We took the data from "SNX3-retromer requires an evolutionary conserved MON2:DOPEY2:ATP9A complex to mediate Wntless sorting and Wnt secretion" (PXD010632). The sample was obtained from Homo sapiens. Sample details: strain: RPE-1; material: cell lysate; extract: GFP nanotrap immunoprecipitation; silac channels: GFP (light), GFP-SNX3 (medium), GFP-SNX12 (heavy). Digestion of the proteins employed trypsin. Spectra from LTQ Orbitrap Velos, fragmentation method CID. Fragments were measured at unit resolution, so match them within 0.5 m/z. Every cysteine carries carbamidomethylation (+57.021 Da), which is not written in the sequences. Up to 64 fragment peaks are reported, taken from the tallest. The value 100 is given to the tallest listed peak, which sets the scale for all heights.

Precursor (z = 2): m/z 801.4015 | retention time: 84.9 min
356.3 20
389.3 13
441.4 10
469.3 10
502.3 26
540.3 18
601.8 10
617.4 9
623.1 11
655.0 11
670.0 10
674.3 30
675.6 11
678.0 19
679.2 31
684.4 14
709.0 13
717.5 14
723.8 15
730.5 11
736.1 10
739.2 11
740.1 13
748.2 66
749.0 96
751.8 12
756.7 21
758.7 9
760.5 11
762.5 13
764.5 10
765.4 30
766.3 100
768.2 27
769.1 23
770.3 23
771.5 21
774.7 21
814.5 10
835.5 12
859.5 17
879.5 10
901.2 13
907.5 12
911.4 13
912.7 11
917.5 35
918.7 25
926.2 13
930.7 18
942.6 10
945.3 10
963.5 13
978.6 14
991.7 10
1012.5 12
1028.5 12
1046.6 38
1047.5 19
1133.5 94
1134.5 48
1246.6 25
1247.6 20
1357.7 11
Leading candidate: INQLSEENGDLSFK(+8)
Certainty: 99%
Formula: C62[13C]6H108N16[15N]2O26
Calculated monoisotopic mass: 1600.7824 Da
Precursor mass error: +3.8 ppm
Share of listed intensity explained: 35%
Cleavages seen: 9 of 13
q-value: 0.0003
Source protein: Nuclear mitotic apparatus protein 1 (NUMA1, Q14980)
Position in protein: 313-326
Peak identities:
m/z 389.3: y3
m/z 502.3: y4
m/z 617.4: y5
m/z 674.3: y6
m/z 917.5: y8
m/z 1046.6: y9
m/z 1133.5: y10
m/z 1246.6: y11
m/z 356.3: b3
m/z 469.3: b4
m/z 814.5: b7
m/z 1028.5: y9-H2O
m/z 1357.7: y12-NH3
m/z 911.4: b8-NH3
m/z 441.4: a4
m/z 918.7: y8 13C
m/z 1047.5: y9 13C
m/z 1134.5: y10 13C
m/z 1247.6: y11 13C